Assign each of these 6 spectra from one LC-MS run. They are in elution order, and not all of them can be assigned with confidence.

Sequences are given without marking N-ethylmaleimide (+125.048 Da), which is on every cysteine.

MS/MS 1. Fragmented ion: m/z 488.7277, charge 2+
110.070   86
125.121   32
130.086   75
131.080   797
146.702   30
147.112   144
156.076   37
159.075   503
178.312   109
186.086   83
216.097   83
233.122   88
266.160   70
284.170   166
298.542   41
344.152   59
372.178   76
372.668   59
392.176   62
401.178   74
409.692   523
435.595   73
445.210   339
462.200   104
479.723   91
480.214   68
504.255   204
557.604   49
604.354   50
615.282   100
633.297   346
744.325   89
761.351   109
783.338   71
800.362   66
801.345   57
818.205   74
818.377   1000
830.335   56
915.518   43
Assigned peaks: 147.11 y1 +K; 633.30 y5; 818.38 y7 +NA; 409.69 y7²⁺; 159.08 b2 +AS; 344.15 b4 +NA; 401.18 b5 +G; 830.34 b8 +ENW; 130.09 y1-NH3; 615.28 y5-H2O; 800.36 y7-H2O; 801.35 y7-NH3; 131.08 a2; 479.72 parent-H2O²⁺; 480.21 parent-NH3²⁺; 186.09 int. NA
ID: ASNAGENWK
Estimated confidence: 0.25

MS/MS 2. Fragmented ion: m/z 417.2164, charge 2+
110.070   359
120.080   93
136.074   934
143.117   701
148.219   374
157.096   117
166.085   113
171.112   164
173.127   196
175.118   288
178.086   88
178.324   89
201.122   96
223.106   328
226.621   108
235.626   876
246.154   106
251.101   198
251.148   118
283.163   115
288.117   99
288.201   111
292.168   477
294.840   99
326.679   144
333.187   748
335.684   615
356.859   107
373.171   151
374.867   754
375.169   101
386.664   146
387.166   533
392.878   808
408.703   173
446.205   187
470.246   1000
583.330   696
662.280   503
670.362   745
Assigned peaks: no ion series assigned
ID: no confident match

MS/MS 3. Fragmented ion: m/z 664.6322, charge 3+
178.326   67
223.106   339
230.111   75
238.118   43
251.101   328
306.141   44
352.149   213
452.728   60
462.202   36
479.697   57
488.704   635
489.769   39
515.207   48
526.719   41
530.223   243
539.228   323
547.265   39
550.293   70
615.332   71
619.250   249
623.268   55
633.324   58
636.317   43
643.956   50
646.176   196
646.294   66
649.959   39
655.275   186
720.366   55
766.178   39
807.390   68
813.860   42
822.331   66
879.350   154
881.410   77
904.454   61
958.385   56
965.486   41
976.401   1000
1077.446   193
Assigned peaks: no ion series assigned
ID: unassigned
Several fragments fit a peptide of similar m/z: SYTPGSSADCSK [z=2] - 251.10 b2; 352.15 b3; 462.20 y3; 822.33 y7; 879.35 y8; 976.40 y9; 1077.45 y10

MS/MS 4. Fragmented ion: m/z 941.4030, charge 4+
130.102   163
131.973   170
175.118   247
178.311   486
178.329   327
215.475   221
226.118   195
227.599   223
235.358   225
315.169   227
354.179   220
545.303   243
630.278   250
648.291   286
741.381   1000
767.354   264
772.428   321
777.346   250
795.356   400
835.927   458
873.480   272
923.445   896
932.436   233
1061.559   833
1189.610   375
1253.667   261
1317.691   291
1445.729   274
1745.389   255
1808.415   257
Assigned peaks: no ion series assigned
ID: unidentified

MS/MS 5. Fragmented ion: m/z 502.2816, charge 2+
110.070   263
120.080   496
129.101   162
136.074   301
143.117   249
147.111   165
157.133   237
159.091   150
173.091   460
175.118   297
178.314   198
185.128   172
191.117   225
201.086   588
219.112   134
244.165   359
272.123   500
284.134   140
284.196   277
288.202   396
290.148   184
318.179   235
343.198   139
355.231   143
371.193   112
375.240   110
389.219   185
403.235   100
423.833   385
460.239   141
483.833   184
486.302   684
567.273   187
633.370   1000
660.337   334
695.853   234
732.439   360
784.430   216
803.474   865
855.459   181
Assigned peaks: 175.12 y1 +R; 486.30 y4 +PLT; 633.37 y5 +F; 732.44 y6 +V; 803.47 y7 +A; 201.09 b2 +AE; 272.12 b3 +A; 371.19 b4 +V; 173.09 a2; 343.20 a4; 318.18 int. AVF; 120.08 Imm-F
ID: AEAVFPLTR
Estimated confidence: 0.90
Intensity explained: 49%
Bond coverage: 5 of 8

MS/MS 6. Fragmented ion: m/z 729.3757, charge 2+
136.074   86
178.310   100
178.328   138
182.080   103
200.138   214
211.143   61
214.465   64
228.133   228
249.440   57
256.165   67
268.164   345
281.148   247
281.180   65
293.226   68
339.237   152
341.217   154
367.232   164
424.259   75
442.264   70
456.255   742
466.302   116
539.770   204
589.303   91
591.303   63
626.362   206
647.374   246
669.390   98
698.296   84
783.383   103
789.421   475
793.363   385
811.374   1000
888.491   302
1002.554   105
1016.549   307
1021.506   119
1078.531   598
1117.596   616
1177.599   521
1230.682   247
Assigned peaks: no ion series assigned
ID: unidentified

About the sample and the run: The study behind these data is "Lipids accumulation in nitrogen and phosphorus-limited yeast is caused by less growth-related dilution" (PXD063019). Organisms in this study: Yarrowia lipolytica and Rhodotorula toruloides. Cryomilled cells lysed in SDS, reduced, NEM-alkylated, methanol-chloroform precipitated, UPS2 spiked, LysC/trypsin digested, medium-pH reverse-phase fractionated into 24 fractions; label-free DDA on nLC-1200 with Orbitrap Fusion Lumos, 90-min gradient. Recorded for this sample: strain: IFO0880; material: cells; method: label-free data-dependent acquisition, Orbitrap Fusion Lumos. Digestion of the proteins employed trypsin. Which fragmentation method? HCD.